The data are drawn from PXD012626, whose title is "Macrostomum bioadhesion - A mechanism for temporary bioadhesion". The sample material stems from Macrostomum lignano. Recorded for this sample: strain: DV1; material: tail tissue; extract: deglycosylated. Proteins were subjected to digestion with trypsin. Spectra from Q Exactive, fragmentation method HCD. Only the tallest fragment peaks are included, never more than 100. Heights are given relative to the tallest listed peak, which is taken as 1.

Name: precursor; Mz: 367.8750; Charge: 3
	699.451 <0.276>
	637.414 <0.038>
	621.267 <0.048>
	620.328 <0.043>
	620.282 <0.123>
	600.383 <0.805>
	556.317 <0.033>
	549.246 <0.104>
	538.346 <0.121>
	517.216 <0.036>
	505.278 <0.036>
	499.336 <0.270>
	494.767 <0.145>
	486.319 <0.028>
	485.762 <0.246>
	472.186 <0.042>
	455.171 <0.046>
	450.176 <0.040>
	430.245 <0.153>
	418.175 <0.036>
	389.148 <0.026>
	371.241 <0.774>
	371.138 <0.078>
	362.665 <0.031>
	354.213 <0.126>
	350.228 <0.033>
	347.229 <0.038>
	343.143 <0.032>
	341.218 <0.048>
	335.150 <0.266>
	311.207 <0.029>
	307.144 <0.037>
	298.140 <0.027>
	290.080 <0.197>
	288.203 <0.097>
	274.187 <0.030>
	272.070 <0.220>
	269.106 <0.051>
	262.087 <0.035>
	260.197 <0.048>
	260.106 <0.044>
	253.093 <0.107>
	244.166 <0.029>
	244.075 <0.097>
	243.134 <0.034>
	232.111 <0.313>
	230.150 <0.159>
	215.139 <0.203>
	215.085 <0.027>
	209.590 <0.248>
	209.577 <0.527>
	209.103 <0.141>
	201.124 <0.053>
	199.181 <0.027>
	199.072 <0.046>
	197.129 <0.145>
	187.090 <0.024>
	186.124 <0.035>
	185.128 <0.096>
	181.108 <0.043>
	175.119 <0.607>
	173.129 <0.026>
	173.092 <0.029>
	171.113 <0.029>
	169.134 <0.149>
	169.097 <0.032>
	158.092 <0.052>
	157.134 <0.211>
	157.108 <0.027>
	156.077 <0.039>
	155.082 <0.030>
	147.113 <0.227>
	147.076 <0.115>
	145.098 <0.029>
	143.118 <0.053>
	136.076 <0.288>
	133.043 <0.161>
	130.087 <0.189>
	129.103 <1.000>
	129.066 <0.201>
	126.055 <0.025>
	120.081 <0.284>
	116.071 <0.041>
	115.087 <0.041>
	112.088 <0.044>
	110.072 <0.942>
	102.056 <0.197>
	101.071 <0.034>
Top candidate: IEC[Carbamidomethyl]VTKPVR [99%]
Modified residues: carbamidomethylation on C3 | Monoisotopic mass: 1100.6012 Da | Precursor mass error: +1.8 ppm | Explained intensity: 35% | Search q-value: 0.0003 | Order taken from the database: none
Peaks accounted for: [(175.119, "y1"), (274.187, "y2"), (371.241, "y3"), (186.124, "y3^2+"), (499.336, "y4"), (600.383, "y5"), (699.451, "y6"), (350.228, "y6^2+"), (430.245, "y7^2+"), (494.767, "y8^2+"), (243.134, "b2"), (157.108, "y1-H2O"), (158.092, "y1-NH3"), (354.213, "y3-NH3"), (485.762, "y8-H2O^2+"), (215.139, "a2"), (371.138, "internal EC[Carbamidomethyl]V-H2O"), (389.148, "internal EC[Carbamidomethyl]V"), (102.056, "imm. E"), (112.088, "imm. R-NH3"), (133.043, "imm. C(cam)")]